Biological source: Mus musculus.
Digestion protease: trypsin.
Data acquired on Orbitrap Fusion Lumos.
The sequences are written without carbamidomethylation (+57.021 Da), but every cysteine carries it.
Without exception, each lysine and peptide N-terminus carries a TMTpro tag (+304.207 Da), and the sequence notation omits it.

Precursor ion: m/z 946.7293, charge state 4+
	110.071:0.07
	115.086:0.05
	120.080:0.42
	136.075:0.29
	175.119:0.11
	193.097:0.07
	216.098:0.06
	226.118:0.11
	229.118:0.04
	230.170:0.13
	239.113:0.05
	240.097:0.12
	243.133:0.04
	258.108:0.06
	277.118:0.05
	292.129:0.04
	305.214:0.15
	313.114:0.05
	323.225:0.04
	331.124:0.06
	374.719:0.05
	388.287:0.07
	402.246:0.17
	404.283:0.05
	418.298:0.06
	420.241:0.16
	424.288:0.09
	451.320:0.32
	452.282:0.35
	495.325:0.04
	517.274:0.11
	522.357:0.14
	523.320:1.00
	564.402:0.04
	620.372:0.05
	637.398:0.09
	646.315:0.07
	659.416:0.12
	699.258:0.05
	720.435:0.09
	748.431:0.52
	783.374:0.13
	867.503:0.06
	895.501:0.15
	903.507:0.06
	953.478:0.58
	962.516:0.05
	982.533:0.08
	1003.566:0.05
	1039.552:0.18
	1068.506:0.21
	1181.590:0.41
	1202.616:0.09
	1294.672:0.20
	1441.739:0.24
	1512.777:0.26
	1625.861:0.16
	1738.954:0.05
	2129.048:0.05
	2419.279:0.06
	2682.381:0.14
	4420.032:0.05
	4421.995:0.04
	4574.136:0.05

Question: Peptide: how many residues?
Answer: Its length is 30 residues.

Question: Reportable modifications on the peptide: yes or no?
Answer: The answer is no.

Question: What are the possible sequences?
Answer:
#1 FAPQFSGYQQQDSQELLAFILDGLHEDLNR	99%

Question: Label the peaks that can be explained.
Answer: 523.320 is b(2) | 953.478 is y(8) | 748.431 is b(4) | 120.080 is imm. F | 1181.590 is y(10) | 452.282 is b(1) | 136.075 is imm. Y | 1512.777 is y(13) | 1441.739 is y(12) | 1068.506 is y(9) | 1294.672 is y(11) | 1039.552 is b(7) | 402.246 is y(3) | 1625.861 is y(14) | 305.214 is cleaved tag | 895.501 is b(5) | 783.374 is y(6) | 240.097 is internal QE-H2O | 226.118 is internal PQ | 517.274 is y(4) | 175.119 is y(1) | 1202.616 is b(8) | 720.435 is a(4) | 424.288 is a(1) | 982.533 is b(6) | 646.315 is y(5) | 110.071 is imm. H | 867.503 is a(5) | 258.108 is internal QE | 216.098 is internal SQ | 331.124 is internal QDS | 313.114 is internal QDS-H2O | 620.372 is b(3) | 1738.954 is y(15) | 495.325 is a(2) | 292.129 is internal YQ | 243.133 is internal EL | 229.118 is internal LD

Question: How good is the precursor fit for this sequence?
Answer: The error is +0.4 ppm, given a calculated m/z of 946.7289.